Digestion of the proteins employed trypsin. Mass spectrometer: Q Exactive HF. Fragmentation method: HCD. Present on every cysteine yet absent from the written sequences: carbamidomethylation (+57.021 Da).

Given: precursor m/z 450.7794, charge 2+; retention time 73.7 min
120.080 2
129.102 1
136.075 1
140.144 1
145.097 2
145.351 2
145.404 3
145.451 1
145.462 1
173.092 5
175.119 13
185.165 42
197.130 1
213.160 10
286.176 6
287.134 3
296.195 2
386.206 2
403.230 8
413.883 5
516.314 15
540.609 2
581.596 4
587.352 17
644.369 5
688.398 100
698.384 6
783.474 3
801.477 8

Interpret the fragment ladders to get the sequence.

The 2+ precursor at m/z 450.7794 corresponds to a neutral mass of 899.544 Da.

y series read C-terminus first; origin at water plus a proton (19.018):
y1 175.119: +156.101 = R
y3 403.230: +228.111 = a gap consistent with D + L/I, or E + V, or M + P
y4 516.314: +113.084 = L/I
y5 587.352: +71.038 = A
y6 688.398: +101.046 = T
y7 801.477: +113.079 = L/I
The last y ion falls 99.07 short of MH+, which corresponds to V

The steps fix VLTAL(228.111 Da)R, where a mass stands for residues that they leave open. L is written for L/I.

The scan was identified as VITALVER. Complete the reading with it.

Gap 228.111 -> VE (228.111)
Total: 899.544 Da calculated, 899.544 Da from the precursor.

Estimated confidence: 0.99
Peak identities: 175.12 y1, 403.23 y3, 516.31 y4, 587.35 y5, 688.40 y6, 801.48 y7, 213.16 b2, 287.13 y2-NH3, 386.21 y3-NH3, 783.47 y7-H2O, 296.20 b3-H2O, 185.17 a2, 145.10 internal TA-CO, 173.09 internal TA, 286.18 internal ITA